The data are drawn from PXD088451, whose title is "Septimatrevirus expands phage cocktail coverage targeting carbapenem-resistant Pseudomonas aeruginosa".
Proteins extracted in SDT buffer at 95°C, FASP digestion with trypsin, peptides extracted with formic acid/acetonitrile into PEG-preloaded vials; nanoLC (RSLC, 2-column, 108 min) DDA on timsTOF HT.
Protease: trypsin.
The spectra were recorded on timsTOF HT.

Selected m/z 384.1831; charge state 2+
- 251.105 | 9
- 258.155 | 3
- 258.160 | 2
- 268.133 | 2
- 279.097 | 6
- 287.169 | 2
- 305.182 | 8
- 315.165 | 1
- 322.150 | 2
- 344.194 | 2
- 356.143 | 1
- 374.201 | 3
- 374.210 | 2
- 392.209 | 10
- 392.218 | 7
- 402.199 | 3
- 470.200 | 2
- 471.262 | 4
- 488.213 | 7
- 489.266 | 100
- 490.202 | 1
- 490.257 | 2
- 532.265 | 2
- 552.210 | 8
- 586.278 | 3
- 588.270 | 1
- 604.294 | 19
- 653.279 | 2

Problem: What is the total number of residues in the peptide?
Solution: 7 residues.

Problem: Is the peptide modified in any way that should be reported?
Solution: Nope.

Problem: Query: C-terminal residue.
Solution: Lysine (K)

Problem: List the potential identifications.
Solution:
- YDPSTGK, probability 0.99

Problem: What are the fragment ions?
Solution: 489.266: y5, 604.294: y6, 251.105: a2, 305.182: y3, 392.218: y4, 279.097: b2, 586.278: y6-H2O, 374.201: y4-H2O, 287.169: y3-H2O

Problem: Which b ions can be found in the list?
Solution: b2.